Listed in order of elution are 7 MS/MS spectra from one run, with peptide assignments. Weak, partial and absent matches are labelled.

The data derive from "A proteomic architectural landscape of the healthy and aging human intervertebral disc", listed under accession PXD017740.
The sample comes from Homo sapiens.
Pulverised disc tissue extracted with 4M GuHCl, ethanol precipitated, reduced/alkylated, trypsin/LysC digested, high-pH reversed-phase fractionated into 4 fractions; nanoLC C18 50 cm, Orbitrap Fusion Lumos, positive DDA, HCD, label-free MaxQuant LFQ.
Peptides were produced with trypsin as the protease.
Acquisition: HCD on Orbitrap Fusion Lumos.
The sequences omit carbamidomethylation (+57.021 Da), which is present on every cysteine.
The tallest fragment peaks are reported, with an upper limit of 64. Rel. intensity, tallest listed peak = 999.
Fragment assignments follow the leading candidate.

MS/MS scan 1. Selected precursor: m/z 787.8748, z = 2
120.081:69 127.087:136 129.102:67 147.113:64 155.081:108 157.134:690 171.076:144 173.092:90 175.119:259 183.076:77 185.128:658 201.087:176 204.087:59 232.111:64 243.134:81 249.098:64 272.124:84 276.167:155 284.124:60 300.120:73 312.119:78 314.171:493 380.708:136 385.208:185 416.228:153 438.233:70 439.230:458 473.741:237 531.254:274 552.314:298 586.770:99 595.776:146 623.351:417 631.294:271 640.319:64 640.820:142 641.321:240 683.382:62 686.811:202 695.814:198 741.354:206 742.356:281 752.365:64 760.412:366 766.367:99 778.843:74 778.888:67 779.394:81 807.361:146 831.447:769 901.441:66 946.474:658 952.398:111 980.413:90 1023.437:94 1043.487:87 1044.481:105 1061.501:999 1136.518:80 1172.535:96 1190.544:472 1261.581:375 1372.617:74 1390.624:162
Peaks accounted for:
- 175.119: y(1)
- 276.167: y(2)
- 439.230: y(3)
- 552.314: y(4)
- 623.351: y(5)
- 760.412: y(6)
- 831.447: y(7)
- 416.228: y(7)(2+)
- 946.474: y(8)
- 473.741: y(8)(2+)
- 1061.501: y(9)
- 531.254: y(9)(2+)
- 1190.544: y(10)
- 595.776: y(10)(2+)
- 1261.581: y(11)
- 631.294: y(11)(2+)
- 1390.624: y(12)
- 695.814: y(12)(2+)
- 185.128: b(2)
- 314.171: b(3)
- 385.208: b(4)
- 952.398: b(9)
- 1023.437: b(10)
- 1136.518: b(11)
- 1043.487: y(9)-H2O
- 1044.481: y(9)-NH3
- 1172.535: y(10)-H2O
- 586.770: y(10)-H2O(2+)
- 1372.617: y(12)-H2O
- 686.811: y(12)-H2O(2+)
- 157.134: a(2)
- 173.092: internal EA-CO
- 183.076: internal EA-H2O
- 201.087: internal EA
- 243.134: internal LE
Candidate sequences:
1. ALEAEN[Deamidated]N[Deamidated]AHAIYTR (0.99)
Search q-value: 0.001

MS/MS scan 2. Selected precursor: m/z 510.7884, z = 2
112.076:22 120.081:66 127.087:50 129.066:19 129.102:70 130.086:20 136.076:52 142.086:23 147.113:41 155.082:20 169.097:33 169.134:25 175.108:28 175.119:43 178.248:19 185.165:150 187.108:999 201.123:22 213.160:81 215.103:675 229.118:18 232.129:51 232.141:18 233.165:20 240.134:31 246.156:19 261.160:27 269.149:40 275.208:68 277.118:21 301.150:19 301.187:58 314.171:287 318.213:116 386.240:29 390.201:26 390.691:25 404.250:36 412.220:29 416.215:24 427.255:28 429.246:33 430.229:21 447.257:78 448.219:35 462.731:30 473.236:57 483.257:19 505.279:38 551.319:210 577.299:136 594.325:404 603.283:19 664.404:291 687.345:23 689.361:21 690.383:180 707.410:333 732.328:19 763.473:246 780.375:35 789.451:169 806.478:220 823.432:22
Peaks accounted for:
- 147.113: y(1)
- 318.213: y(2)
- 447.257: y(3)
- 594.325: y(4)
- 707.410: y(5)
- 806.478: y(6)
- 215.103: b(2)
- 314.171: b(3)
- 427.255: b(4)
- 129.102: y(1)-H2O
- 130.086: y(1)-NH3
- 301.187: y(2)-NH3
- 429.246: y(3)-H2O
- 430.229: y(3)-NH3
- 577.299: y(4)-NH3
- 690.383: y(5)-NH3
- 789.451: y(6)-NH3
- 187.108: a(2)
- 185.165: internal VL-CO
- 213.160: internal VL
- 233.165: internal LF-CO
- 261.160: internal LF
- 277.118: internal FE
- 301.150: internal EK[Carbamyl]
- 390.201: internal LFE
- 448.219: internal FEK[Carbamyl]
- 120.081: imm F
Candidate sequences:
1. DVVLFEK[Carbamyl]K (0.90)
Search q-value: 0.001

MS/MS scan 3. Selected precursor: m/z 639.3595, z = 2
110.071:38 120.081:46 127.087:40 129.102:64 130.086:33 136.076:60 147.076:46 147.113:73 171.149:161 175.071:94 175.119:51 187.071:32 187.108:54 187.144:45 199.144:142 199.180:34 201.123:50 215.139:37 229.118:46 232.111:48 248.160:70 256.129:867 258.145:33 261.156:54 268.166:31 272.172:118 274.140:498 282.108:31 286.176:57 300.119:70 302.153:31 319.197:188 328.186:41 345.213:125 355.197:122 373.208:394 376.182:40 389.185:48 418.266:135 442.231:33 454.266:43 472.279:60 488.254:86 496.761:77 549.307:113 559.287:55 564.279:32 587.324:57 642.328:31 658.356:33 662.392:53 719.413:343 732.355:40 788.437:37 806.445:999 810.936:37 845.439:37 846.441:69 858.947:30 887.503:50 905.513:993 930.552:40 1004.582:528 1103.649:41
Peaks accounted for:
- 147.113: y(1)
- 248.160: y(2)
- 319.197: y(3)
- 418.266: y(4)
- 549.307: y(5)
- 662.392: y(6)
- 719.413: y(7)
- 806.445: y(8)
- 905.513: y(9)
- 1004.582: y(10)
- 1103.649: y(11)
- 175.071: b(2)
- 274.140: b(3)
- 373.208: b(4)
- 472.279: b(5)
- 129.102: y(1)-H2O
- 130.086: y(1)-NH3
- 788.437: y(8)-H2O
- 887.503: y(9)-H2O
- 256.129: b(3)-H2O
- 355.197: b(4)-H2O
- 454.266: b(5)-H2O
- 147.076: a(2)
- 345.213: a(4)
- 171.149: internal VV-CO
- 187.108: internal SV
- 199.144: internal VV
- 258.145: internal SGL
- 268.166: internal SVV-H2O
- 286.176: internal SVV
- 302.153: internal GLM
- 389.185: internal SGLM
Candidate sequences:
1. SSVVVSGLMVATK (0.99)
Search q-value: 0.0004

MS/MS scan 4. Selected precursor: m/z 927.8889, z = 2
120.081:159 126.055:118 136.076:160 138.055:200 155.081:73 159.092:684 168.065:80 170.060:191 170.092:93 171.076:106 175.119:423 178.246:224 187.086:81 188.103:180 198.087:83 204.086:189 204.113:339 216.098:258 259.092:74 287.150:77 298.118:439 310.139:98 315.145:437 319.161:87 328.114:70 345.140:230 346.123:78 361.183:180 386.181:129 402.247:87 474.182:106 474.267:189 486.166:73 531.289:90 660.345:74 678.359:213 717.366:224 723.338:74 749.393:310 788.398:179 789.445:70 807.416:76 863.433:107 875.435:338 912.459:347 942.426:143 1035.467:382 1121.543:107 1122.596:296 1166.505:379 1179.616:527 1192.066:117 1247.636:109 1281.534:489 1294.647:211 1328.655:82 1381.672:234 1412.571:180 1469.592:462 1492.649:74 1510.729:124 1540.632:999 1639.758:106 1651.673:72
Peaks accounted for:
- 175.119: y(1)
- 361.183: y(3)
- 474.267: y(4)
- 660.345: y(5)
- 717.366: y(6)
- 788.398: y(7)
- 875.435: y(8)
- 1035.467: y(9)
- 1166.505: y(10)
- 1281.534: y(11)
- 1412.571: y(12)
- 1469.592: y(13)
- 1540.632: y(14)
- 315.145: b(2)
- 386.181: b(3)
- 1651.673: y(15)-NH3
- 298.118: b(2)-NH3
- 287.150: a(2)
- 198.087: internal SAG-H2O
- 216.098: internal SAG
- 159.092: imm W
Candidate sequences:
1. WQAGMDMCSAGWLADR (0.99)
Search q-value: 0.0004

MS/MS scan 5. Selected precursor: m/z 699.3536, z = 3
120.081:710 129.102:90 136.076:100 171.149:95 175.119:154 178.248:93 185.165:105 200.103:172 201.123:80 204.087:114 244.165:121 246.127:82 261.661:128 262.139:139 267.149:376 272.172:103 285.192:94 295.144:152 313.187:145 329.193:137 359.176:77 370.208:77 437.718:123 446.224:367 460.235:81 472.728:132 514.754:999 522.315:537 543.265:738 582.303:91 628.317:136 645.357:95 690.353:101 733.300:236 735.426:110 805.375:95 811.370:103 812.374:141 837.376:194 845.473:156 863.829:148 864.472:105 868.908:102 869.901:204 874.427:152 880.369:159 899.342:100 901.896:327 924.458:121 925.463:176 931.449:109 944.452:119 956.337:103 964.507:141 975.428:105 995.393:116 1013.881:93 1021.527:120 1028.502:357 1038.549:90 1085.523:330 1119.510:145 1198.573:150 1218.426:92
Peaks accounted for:
- 175.119: y(1)
- 522.315: y(4)
- 261.661: y(4)(2+)
- 735.426: y(6)
- 864.472: y(7)
- 1119.510: b(10)
- 185.165: a(2)
- 120.081: imm F
Candidate sequences:
1. LVAFHDFSSDLENVPHLR (0.65)

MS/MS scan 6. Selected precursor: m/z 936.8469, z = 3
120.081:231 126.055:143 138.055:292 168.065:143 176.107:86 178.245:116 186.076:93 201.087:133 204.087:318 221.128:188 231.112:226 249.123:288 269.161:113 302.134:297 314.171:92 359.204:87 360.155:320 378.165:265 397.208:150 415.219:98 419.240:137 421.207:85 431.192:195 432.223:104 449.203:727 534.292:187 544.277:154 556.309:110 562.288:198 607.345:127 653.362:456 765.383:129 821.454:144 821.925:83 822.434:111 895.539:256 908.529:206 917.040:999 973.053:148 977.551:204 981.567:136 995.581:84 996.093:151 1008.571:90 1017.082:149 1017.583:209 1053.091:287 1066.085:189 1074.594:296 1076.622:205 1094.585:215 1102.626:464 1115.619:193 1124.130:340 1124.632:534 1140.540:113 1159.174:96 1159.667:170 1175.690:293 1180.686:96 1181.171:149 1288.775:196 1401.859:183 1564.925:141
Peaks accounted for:
- 556.309: y(5)
- 653.362: y(6)
- 821.454: y(8)
- 977.551: y(9)
- 1076.622: y(10)
- 1175.690: y(11)
- 1288.775: y(12)
- 1401.859: y(13)
- 1564.925: y(14)
- 917.040: y(16)(2+)
- 981.567: y(17)(2+)
- 1017.082: y(18)(2+)
- 1074.594: y(19)(2+)
- 1124.130: y(20)(2+)
- 249.123: b(2)
- 378.165: b(3)
- 449.203: b(4)
- 562.288: b(5)
- 908.529: y(16)-NH3(2+)
- 973.053: y(17)-NH3(2+)
- 1008.571: y(18)-NH3(2+)
- 1066.085: y(19)-NH3(2+)
- 1115.619: y(20)-NH3(2+)
- 231.112: b(2)-H2O
- 360.155: b(3)-H2O
- 431.192: b(4)-H2O
- 544.277: b(5)-H2O
- 221.128: a(2)
- 421.207: a(4)
- 534.292: a(5)
- 201.087: internal EA
- 269.161: internal PK[Carbamyl]
- 302.134: internal TEA
- 314.171: internal EAI
- 415.219: internal TEAI
- 432.223: internal PK[Carbamyl]Y
- 120.081: imm F
- 1017.583: y(18)(2+)+i
- 1124.632: y(20)(2+)+i
Candidate sequences:
1. FTEAIVDAEPK[Carbamyl]YLIVVRPAPPPSQK (0.90)
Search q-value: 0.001

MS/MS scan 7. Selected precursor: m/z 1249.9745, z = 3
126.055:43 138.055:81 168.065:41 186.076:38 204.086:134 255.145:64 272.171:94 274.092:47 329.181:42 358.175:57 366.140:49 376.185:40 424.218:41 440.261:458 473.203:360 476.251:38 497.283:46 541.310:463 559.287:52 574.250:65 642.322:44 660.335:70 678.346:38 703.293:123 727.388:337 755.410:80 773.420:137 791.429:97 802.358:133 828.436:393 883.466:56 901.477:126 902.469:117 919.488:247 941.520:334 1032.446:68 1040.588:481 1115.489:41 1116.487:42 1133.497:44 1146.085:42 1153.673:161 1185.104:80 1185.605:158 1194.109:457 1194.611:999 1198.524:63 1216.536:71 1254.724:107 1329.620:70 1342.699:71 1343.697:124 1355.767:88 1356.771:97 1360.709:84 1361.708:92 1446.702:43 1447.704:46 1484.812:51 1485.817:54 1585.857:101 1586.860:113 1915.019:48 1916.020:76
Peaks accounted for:
- 272.171: y(2)
- 440.261: y(4)
- 541.310: y(5)
- 727.388: y(6)
- 828.436: y(7)
- 941.520: y(8)
- 1040.588: y(9)
- 1153.673: y(10)
- 1254.724: y(11)
- 1355.767: y(12)
- 1484.812: y(13)
- 1585.857: y(14)
- 1915.019: y(17)
- 1194.109: y(21)(2+)
- 329.181: b(4)
- 476.251: b(5)
- 678.346: b(7)
- 791.429: b(8)
- 919.488: b(9)
- 1360.709: b(14)
- 255.145: y(2)-NH3
- 1185.104: y(21)-H2O(2+)
- 1185.605: y(21)-NH3(2+)
- 559.287: b(6)-H2O
- 660.335: b(7)-H2O
- 773.420: b(8)-H2O
- 901.477: b(9)-H2O
- 902.469: b(9)-NH3
- 1342.699: b(14)-H2O
- 358.175: internal PPY
- 473.203: internal PPYN[Deamidated]
- 574.250: internal PPYN[Deamidated]T
- 703.293: internal PPYN[Deamidated]TE
- 1194.611: y(21)(2+)+i
- 1343.697: b(14)-H2O+i
- 1356.771: y(12)+i
- 1361.708: b(14)+i
- 1485.817: y(13)+i
- 1586.860: y(14)+i
- 1916.020: y(17)+i
Candidate sequences:
1. ATGVFTTLQPGSSIPPYN[Deamidated]TEVTETTIVITWTPAPR as its M+1 isotope (0.90)